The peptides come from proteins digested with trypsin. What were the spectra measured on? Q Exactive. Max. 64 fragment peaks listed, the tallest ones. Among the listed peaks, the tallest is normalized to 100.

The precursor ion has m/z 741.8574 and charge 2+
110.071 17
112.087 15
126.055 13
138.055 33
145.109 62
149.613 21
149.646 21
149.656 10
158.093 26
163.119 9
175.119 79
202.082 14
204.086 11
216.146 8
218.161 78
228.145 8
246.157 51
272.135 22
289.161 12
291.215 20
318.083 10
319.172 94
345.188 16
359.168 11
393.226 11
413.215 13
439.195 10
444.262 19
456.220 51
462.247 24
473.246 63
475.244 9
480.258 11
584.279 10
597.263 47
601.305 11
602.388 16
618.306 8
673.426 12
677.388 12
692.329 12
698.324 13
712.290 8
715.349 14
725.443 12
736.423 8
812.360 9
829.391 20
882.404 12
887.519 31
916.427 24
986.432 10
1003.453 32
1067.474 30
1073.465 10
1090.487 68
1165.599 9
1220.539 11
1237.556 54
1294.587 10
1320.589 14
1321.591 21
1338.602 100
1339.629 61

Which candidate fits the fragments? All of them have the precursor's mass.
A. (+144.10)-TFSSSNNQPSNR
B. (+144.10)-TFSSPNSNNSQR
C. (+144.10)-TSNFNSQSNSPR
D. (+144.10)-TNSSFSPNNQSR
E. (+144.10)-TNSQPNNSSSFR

Answer A: (+144.10)-TFSSSNNQPSNR. In terms of matched b and y ions, the counts are 14 for A, 9 for B, 4 for C, 5 for D and 3 for E.

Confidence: very strong, 99%
Assigned peaks:
175.119,y1
289.161,y2
473.246,y4
601.305,y5
715.349,y6
829.391,y7
916.427,y8
1003.453,y9
1090.487,y10
1237.556,y11
246.157,b1
393.226,b2
480.258,b3
882.404,b7
158.093,y1-NH3
272.135,y2-NH3
359.168,y3-NH3
456.220,y4-NH3
584.279,y5-NH3
698.324,y6-NH3
812.360,y7-NH3
986.432,y9-NH3
1073.465,y10-NH3
1220.539,y11-NH3
462.247,b3-H2O
218.161,a1
202.082,int. SN
112.087,immonium R-NH3
145.109,cleaved tag